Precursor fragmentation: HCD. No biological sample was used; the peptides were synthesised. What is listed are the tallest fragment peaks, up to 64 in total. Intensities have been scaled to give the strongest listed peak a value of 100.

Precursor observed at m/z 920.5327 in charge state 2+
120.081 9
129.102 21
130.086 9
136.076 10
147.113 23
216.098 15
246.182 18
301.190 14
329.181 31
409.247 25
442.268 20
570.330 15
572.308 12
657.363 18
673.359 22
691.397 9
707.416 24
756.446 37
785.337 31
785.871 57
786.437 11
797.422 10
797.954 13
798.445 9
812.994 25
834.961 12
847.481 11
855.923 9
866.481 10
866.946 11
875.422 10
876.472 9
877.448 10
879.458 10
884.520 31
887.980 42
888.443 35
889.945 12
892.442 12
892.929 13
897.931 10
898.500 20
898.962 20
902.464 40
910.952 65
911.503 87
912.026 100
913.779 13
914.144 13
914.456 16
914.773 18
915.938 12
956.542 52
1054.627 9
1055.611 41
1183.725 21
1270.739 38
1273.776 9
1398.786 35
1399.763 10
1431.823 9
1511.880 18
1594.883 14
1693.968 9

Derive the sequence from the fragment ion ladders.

The precursor ion at m/z 920.5327 carries charge 2+, so its neutral mass is 1839.051 Da.

y ladder from the C-terminus, baseline water + proton = 19.018:
y1 147.113: +128.095 = K
y2 246.182: +99.069 = V
y3 409.247: +163.065 = Y
y4 572.308: +163.061 = Y
y5 673.359: +101.051 = T
y6 786.437: +113.078 = L/I
y8 956.542: +170.105 = a gap that fits A + V, or G + L/I (order open)
y9 1055.611: +99.069 = V
y10 1183.725: +128.114 = K
y11 1270.739: +87.014 = S
y12 1398.786: +128.047 = Q
y13 1511.880: +113.094 = L/I
Final y -> MH+: 328.18 = an unassigned stretch

The b series is read from the N-terminus and starts from a proton (1.007):
b2 216.098: +215.091 = a gap that fits N + T, or Q + S (order open)
b3 329.181: +113.083 = L/I
b4 442.268: +113.087 = L/I
b5 570.330: +128.062 = Q
b6 657.363: +87.033 = S
b8 884.520: +227.157 = a gap that fits A + R, or K + V (order open)
b10 1054.627: +170.107 = a gap that fits A + V, or G + L/I (order open)
b ion 1431.823: +377.196 = an unassigned stretch
b ion 1594.883: +163.060 = Y
b ion 1693.968: +99.085 = V
MH+ minus water minus the last b ion: 128.08 = K

These steps get as far as <215.091>LLQSKV<170.107>LTYYVK, leaving the gaps open. Each L may be isoleucine.

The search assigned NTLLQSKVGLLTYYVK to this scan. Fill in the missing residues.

- NT: calculated 215.091, observed 215.091
- GL: calculated 170.106, observed 170.107
Whole peptide: calculated 1839.051 Da, measured 1839.051.

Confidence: 99%
Marked peaks: y1-H2O = 129.102; y1-NH3 = 130.086; imm Y = 136.076; y1 = 147.113; b2 = 216.098; y2 = 246.182; a3 = 301.190; b3 = 329.181; y3 = 409.247; b4 = 442.268; b5 = 570.330; y4 = 572.308; b6 = 657.363; y5 = 673.359; y12-NH3^2 = 691.397; b13-H2O^2 = 707.416; y13^2 = 756.446; y6 = 786.437; b14^2 = 797.954; y14^2 = 812.994; b15^2 = 847.481; b8 = 884.520; precursor-NH3^2 = 912.026; y8 = 956.542; b10 = 1054.627; y9 = 1055.611; y10 = 1183.725; y11 = 1270.739; y12 = 1398.786; b13 = 1431.823; y13 = 1511.880; b14 = 1594.883; b15 = 1693.968